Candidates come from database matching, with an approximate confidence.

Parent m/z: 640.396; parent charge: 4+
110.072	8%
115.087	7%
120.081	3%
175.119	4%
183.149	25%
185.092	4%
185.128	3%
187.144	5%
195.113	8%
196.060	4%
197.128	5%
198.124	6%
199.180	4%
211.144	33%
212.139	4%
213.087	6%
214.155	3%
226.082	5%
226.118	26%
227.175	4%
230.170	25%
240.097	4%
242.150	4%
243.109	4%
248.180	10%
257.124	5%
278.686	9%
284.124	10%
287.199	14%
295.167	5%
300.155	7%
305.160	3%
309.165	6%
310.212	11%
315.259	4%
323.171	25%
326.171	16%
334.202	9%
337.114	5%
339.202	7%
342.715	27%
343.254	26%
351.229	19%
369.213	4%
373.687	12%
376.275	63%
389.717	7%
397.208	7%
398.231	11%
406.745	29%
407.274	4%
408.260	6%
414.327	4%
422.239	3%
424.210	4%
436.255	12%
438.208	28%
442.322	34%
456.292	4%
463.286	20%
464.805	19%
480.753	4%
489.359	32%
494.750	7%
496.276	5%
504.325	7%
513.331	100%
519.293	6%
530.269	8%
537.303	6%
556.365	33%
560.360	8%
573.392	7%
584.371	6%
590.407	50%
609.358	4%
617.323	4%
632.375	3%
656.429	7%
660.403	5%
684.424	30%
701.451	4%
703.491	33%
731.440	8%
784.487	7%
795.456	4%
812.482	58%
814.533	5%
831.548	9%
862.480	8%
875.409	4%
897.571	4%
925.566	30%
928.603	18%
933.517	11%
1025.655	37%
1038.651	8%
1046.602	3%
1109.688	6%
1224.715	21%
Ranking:
1. [+229.1629]-LVNQQLLADPLVPPQLTIK[+229.1629] [99%]
Molecular formula: C113[13C]8H206N26[15N]2O31
Calculated mass: 2557.5613 Da
Matched intensity: 71%
Cleavages seen: 16 of 18
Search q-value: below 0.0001
Stretches of unproven order: P10-V12
Assigned peaks:
mz,ion
376.275,y1
489.359,y2
590.407,y3
703.491,y4
831.548,y5
928.603,y6
464.805,y6^2
1025.655,y7
513.331,y7^2
343.254,b1
442.322,b2
556.365,b3
684.424,b4
812.482,b5
925.566,b6
1038.651,b7
1109.688,b8
1224.715,b9
407.274,y5-H2O^2
456.292,y6-NH3^2
504.325,y7-H2O^2
795.456,b5-NH3
315.259,a1
414.327,a2
656.429,a4
784.487,a5
897.571,a6
183.149,int. PL-CO
185.092,int. DP-CO
185.128,int. LA
195.113,int. PP
197.128,int. VP
198.124,int. PQ-CO
199.180,int. LL-CO
211.144,int. PL
213.087,int. DP
214.155,int. QL-CO
226.118,int. PQ
227.175,int. LL
242.150,int. QL
243.109,int. NQ
257.124,int. QQ
284.124,int. ADP
300.155,int. LAD
310.212,int. PLV
323.171,int. PPQ
326.171,int. DPL
339.202,int. PQL
397.208,int. LADP
422.239,int. VPPQ
436.255,int. PPQL
537.303,int. PPQLT
632.375,int. PLVPPQ
230.170,whole tag

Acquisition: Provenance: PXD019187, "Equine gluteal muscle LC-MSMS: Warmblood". Sample from Equus caballus. The study asks which molecular changes drive myofibrillar myopathy (MFM) in Warmblood horses. Gluteus medius biopsies from 5 MFM and 4 control Warmblood horses were profiled by TMT10 quantitative proteomics alongside a separate mRNA-seq dataset. Sample details: strain: Warmblood; material: gluteus medius muscle; mixed groups: myofibrillar myopathy and control horses in one TMT10 set; extract: RIPA buffer protein extract, tryptic peptides. Proteolysis was carried out with trypsin. The instrument used was Q Exactive HF.